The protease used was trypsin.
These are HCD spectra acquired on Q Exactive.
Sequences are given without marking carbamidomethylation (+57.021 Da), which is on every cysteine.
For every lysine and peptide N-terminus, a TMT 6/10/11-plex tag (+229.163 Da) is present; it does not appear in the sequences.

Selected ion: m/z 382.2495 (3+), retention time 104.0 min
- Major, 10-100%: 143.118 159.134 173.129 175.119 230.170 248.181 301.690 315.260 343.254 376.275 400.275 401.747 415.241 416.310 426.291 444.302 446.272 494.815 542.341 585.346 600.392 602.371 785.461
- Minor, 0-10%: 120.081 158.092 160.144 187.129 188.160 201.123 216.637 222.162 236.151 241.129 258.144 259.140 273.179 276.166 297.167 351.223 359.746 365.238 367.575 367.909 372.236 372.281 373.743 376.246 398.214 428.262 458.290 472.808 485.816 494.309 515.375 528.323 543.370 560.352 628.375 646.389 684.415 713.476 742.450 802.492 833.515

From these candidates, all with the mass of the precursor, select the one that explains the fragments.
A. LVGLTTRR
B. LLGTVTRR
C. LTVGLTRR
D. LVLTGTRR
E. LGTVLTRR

LTVGLTRR (C).

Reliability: almost certain
Peak annotations: 158.09: y1-NH3, 173.13: TV-CO internal, 175.12: y1, 201.12: TV internal, 216.64: y3^2, 230.17: cleaved tag, 258.14: TVG internal, 273.18: y4^2, 301.69: y5^2, 315.26: a1, 343.25: b1, 351.22: y6^2, 376.25: prec-H2O^3, 401.75: y7^2, 415.24: y3-NH3, 416.31: a2, 426.29: b2-H2O, 428.26: GLTR internal, 444.30: b2, 485.82: b7^2, 515.38: a3, 528.32: y4-NH3, 543.37: b3, 585.35: y5-NH3, 600.39: b4, 602.37: y5, 684.42: y6-NH3, 713.48: b5, 785.46: y7-NH3, 802.49: y7